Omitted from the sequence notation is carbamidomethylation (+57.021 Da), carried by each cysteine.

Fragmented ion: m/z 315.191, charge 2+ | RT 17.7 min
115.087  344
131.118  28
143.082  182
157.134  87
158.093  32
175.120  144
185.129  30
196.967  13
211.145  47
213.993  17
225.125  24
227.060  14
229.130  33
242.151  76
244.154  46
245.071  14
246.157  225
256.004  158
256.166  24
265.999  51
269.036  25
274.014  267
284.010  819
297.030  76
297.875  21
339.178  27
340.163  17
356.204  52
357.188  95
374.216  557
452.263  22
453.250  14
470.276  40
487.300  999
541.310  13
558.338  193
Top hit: AALQAR
Probability: 0.50
Close rivals: AAIQAR (confidence 0.50)
The I/L forms fit the peaks equally well.
Precursor neutral mass: 628.367 Da
Identified fragments, taking the likeliest candidate:
175.12 → y1+
246.16 → y2+
374.22 → y3+
487.30 → y4+
244.15 → y4++
558.34 → y5+
143.08 → b2+
256.17 → b3+
158.09 → y1-NH3+
229.13 → y2-NH3+
356.20 → y3-H2O+
357.19 → y3-NH3+
470.28 → y4-NH3+
541.31 → y5-NH3+
115.09 → a2+
157.13 → int. AL-CO
185.13 → int. AL
242.15 → int. LQ

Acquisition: The sample was sourced from Homo sapiens. Proteins were cut into peptides with trypsin. Frag. method: HCD.